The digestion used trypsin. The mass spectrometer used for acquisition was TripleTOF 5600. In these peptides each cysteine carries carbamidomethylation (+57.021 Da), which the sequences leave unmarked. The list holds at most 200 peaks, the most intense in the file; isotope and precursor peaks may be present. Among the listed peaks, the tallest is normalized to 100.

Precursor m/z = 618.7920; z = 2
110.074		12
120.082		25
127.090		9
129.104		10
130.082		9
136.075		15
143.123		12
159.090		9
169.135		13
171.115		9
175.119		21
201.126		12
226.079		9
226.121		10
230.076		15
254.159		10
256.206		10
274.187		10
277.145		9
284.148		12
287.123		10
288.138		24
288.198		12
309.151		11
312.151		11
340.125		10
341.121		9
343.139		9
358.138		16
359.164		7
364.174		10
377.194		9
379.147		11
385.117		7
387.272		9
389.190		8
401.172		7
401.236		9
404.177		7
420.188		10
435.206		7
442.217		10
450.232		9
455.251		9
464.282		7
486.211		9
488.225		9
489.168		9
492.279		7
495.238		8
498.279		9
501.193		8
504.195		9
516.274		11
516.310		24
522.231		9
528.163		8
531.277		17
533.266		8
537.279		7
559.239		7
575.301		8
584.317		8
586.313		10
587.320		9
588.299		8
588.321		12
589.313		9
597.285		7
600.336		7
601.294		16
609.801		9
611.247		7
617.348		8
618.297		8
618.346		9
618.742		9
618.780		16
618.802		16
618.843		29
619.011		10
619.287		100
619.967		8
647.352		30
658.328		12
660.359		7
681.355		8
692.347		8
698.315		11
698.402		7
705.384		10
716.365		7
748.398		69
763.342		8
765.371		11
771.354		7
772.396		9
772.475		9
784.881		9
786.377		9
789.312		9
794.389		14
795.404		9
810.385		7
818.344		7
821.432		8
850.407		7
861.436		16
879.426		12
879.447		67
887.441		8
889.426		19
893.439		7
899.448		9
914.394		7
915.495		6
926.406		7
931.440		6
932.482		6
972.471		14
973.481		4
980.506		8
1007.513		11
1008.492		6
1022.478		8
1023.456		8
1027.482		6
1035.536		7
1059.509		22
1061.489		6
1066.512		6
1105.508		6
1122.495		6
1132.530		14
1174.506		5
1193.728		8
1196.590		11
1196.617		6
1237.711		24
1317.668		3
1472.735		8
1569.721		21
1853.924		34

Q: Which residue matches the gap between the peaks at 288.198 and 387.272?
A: The step is 99.074; valine (V) has residue mass 99.068 and matches it.

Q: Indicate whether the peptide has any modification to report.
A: The answer is no.

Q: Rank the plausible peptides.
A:
1. NDQMTMEVIR | 0.90

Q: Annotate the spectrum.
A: 748.398 is y6+ | 879.447 is y7+ | 647.352 is y5+ | 516.310 is y4+ | 175.119 is y1+ | 358.138 is b3+ | 861.436 is y7-H2O+ | 230.076 is b2+ | 288.198 is y2+ | 1007.513 is y8+ | 340.125 is b3-H2O+ | 489.168 is b4+ | 387.272 is y3+ | 495.238 is y8-H2O++ | 1105.508 is y9-NH3+